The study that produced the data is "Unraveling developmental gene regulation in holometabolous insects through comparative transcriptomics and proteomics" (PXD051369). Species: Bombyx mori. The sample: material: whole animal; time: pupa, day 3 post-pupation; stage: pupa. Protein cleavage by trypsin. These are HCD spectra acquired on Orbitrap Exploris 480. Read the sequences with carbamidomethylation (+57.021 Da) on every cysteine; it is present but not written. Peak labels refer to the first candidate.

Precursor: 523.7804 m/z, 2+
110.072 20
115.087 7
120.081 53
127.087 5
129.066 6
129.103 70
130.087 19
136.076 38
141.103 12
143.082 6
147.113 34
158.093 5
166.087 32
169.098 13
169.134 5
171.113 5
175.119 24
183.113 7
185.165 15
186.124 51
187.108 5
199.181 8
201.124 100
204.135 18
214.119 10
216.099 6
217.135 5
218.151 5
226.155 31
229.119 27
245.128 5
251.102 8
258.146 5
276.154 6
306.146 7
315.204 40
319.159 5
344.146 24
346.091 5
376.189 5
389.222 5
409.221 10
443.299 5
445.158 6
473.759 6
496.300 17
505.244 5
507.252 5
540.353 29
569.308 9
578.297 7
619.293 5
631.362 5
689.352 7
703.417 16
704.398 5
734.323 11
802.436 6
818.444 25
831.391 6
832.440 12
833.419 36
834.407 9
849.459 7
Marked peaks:
  129.103 y1-H2O
  130.087 y1-NH3
  136.076 imm. Y
  147.113 y1
  201.124 a2
  218.151 y2
  229.119 b2
  315.204 y3
  344.146 b3
  389.222 int YPK
  443.299 y4
  540.353 y5
  703.417 y6
  818.444 y7
Peptide call: DLDYPKPAK
Est. probability: 99%
Mods: none
Chemical formula: C48H75N11O15
Theoretical neutral mass: 1045.5444 Da
Measured neutral mass: 1045.546 Da
Residues whose order the peaks leave open: D1-L2